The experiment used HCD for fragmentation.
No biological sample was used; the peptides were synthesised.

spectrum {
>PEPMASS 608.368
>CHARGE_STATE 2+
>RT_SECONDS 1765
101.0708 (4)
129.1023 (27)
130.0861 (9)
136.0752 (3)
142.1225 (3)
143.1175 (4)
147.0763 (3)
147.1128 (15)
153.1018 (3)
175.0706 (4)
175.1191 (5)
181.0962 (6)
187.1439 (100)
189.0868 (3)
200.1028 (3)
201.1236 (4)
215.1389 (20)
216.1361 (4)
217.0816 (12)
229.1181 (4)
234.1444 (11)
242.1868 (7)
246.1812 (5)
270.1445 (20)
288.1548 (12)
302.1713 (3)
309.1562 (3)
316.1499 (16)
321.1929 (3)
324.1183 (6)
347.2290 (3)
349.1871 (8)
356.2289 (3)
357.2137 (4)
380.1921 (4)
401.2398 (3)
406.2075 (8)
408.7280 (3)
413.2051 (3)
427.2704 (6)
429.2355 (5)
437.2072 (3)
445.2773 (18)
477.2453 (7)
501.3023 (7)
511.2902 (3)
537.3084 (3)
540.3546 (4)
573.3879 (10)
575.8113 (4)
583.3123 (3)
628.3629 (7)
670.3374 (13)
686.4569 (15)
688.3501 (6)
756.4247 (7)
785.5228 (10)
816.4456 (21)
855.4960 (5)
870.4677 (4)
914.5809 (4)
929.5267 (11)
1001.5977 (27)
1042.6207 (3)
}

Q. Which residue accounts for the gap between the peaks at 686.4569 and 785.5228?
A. It works out to 99.0659, which fits valine (V) (residue mass 99.0684).

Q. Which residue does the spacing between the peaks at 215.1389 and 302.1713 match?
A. The difference is 87.0324, which corresponds to serine (S), residue mass 87.0320.

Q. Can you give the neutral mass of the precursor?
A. Using (m/z − 1.00728) × 2, the mass is 1214.721 Da.

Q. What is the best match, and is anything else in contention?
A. TISEVIKAQVK
Certainty: almost certain, 99%

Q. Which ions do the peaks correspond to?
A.
147.11	y1
246.18	y2
445.28	y4
686.46	y6
785.52	y7
1001.60	y9
501.30	y9^2
215.14	b2
302.17	b3
129.10	y1-H2O
130.09	y1-NH3
356.23	y3-H2O
357.21	y3-NH3
413.21	b4-H2O
187.14	a2
189.09	internal-SE-CO
200.10	internal-AQ
201.12	internal-IS
217.08	internal-SE
229.12	internal-EV
242.19	internal-IK
316.15	internal-SEV
429.24	internal-ISEV
101.07	immonium Q

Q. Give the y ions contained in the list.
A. y1, y2, y4, y6, y7 and y9.